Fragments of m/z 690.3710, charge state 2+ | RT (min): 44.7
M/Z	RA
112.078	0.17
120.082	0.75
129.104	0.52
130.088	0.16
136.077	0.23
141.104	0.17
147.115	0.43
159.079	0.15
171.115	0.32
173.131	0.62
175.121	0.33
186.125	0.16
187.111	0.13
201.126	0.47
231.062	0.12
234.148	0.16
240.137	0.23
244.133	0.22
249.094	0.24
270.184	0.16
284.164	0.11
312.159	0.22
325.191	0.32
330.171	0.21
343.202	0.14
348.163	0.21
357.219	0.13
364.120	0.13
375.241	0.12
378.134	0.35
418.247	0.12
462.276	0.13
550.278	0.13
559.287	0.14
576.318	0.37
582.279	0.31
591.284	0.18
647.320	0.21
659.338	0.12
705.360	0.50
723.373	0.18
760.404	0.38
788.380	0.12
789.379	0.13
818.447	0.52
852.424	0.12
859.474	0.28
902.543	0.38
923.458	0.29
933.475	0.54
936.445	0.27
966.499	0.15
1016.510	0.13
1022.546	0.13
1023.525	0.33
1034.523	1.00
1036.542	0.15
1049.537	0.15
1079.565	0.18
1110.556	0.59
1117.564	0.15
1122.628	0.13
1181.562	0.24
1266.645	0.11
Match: IGVSGGTDASQFIK 90%
Modified residues: none | Elemental formula: C60H98N16O21 | Precursor mass error: +13.2 ppm | Matched intensity: 22% | Bond coverage: 6 of 13 | Neutral mass: 1378.727 Da | Peptide ends: one end was not made by the enzyme
What each peak is:
m/z 120.082: imm. F
m/z 129.104: y1-H2O+
m/z 130.088: y1-NH3+
m/z 147.115: y1+
m/z 171.115: b2+
m/z 270.184: b3+
m/z 357.219: b4+
m/z 966.499: y9+
m/z 1023.525: y10+
m/z 1110.556: y11+
m/z 1266.645: y13+

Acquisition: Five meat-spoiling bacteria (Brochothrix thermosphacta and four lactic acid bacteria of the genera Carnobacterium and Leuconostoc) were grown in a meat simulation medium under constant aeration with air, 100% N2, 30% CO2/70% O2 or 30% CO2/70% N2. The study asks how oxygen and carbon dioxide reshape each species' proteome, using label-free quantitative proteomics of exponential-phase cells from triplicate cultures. Sample conditions: material: bacterial cells; medium: meat simulation medium; time: exponential growth phase. The digestion used trypsin. Instrument = Q Exactive HF-X; fragmentation = HCD.